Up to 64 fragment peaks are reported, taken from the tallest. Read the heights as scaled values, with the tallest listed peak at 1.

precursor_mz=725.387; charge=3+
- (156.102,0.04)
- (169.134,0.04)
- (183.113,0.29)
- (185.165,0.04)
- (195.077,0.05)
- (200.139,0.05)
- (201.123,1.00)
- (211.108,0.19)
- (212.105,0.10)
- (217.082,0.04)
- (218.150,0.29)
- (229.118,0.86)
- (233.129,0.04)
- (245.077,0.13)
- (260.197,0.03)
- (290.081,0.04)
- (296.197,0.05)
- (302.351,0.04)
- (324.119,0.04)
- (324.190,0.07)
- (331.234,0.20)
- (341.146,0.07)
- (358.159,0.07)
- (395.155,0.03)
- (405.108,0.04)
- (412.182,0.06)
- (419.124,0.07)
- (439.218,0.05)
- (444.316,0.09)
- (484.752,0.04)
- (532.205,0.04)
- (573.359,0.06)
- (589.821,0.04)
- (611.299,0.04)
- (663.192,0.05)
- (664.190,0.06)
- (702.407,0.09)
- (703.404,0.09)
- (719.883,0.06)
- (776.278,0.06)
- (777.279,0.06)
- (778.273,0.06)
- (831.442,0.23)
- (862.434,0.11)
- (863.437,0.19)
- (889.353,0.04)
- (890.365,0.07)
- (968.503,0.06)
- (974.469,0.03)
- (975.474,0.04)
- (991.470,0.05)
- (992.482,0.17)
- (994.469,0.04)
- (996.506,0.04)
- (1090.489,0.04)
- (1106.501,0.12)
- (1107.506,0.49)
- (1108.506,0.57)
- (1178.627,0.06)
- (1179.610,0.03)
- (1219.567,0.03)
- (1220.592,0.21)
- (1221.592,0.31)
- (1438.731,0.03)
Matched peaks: 260.197 -> y2 +IK, 831.442 -> y7, 968.503 -> y8 +H, 484.752 -> y8++, 1178.627 -> y10 +PI, 589.821 -> y10++, 1438.731 -> y12 +PY, 719.883 -> y12++, 212.105 -> b2 +NP, 341.146 -> b3 +E, 412.182 -> b4 +A, 996.506 -> b9, 195.077 -> b2-NH3, 324.119 -> b3-NH3, 395.155 -> b4-NH3
Proposed sequence: NPEAKPVPYPIHPSNC[+57.0215]IIK 90%
Modifications: carbamidomethylation on C16; Molecular formula: C99H156N26O27S; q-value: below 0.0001; Protein's organism: Giardia duodenalis; Residues the ladder does not order: N1-P2, K5-V7, P8-Y9, P10-I11, P13-I17, I18-K19
Probably mixed in: EVIDEC[+57.0215]EEIIAK, charge 2, m/z 724.35; its peaks: 218.150 -> y2, 229.118 -> b2, 331.234 -> y3, 444.316 -> y4, 573.359 -> y5, 702.407 -> y6, 862.434 -> y7, 991.470 -> y8, 1106.501 -> y9

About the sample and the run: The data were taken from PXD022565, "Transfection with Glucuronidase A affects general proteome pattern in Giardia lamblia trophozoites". The sample was obtained from Giardia duodenalis assemblage B. Trophozoite pellets lysed in 8 M urea, reduced, alkylated, acetone precipitated, trypsin digested; 500 ng injected in triplicate on EASY-nLC 1000 C18 60 min gradient, Q Exactive HF, top-15 data-dependent acquisition. Digestion of the proteins employed trypsin. Instrument and fragmentation method: Q Exactive HF, HCD.